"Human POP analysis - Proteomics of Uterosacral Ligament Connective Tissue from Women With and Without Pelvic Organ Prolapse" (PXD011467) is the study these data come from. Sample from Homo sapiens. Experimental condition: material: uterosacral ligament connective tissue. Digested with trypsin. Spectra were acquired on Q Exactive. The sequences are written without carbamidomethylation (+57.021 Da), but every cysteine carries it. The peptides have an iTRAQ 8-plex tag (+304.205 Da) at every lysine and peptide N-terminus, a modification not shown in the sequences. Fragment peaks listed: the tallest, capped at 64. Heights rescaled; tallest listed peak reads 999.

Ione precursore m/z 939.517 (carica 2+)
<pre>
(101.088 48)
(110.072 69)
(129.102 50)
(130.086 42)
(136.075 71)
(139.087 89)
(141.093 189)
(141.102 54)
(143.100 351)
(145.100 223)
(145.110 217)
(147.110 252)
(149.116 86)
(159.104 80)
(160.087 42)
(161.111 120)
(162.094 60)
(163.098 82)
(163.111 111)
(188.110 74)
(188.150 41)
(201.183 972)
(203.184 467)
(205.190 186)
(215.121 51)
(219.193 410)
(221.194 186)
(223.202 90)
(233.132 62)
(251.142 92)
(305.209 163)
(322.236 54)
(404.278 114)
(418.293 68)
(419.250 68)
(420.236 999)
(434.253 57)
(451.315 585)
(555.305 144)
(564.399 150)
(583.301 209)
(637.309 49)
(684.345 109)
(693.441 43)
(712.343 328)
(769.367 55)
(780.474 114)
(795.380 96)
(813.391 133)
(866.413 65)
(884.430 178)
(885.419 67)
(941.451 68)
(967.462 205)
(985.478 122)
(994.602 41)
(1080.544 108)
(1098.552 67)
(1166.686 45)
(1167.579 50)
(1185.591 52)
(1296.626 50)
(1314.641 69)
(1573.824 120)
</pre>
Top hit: DYETATLSEIK - very strong
Modified residues: only the fixed ones; Formula: C69[13C]14H136N18[15N]2O28; Intensity explained: 43%; Organism: Homo sapiens; Neutral mass: 1877.019 Da; Stretches of unproven order: none
Ions assigned:
<pre>
(101.088 48) unassigned
(110.072 69) unassigned
(129.102 50) unassigned
(130.086 42) unassigned
(136.075 71) imm. Y
(139.087 89) unassigned
(141.093 189) unassigned
(141.102 54) unassigned
(143.100 351) unassigned
(145.100 223) unassigned
(145.110 217) unassigned
(147.110 252) unassigned
(149.116 86) unassigned
(159.104 80) unassigned
(160.087 42) unassigned
(161.111 120) unassigned
(162.094 60) unassigned
(163.098 82) unassigned
(163.111 111) unassigned
(188.110 74) unassigned
(188.150 41) unassigned
(201.183 972) unassigned
(203.184 467) unassigned
(205.190 186) unassigned
(215.121 51) unassigned
(219.193 410) unassigned
(221.194 186) unassigned
(223.202 90) unassigned
(233.132 62) unassigned
(251.142 92) unassigned
(305.209 163) tag ion
(322.236 54) unassigned
(404.278 114) unassigned
(418.293 68) unassigned
(419.250 68) unassigned
(420.236 999) b1
(434.253 57) unassigned
(451.315 585) y1
(555.305 144) a2
(564.399 150) y2
(583.301 209) b2
(637.309 49) unassigned
(684.345 109) a3
(693.441 43) y3
(712.343 328) b3
(769.367 55) unassigned
(780.474 114) y4
(795.380 96) b4-H2O
(813.391 133) b4
(866.413 65) b5-H2O
(884.430 178) b5
(885.419 67) unassigned
(941.451 68) unassigned
(967.462 205) b6-H2O
(985.478 122) b6
(994.602 41) y6
(1080.544 108) b7-H2O
(1098.552 67) b7
(1166.686 45) y8
(1167.579 50) b8-H2O
(1185.591 52) b8
(1296.626 50) b9-H2O
(1314.641 69) b9
(1573.824 120) unassigned
</pre>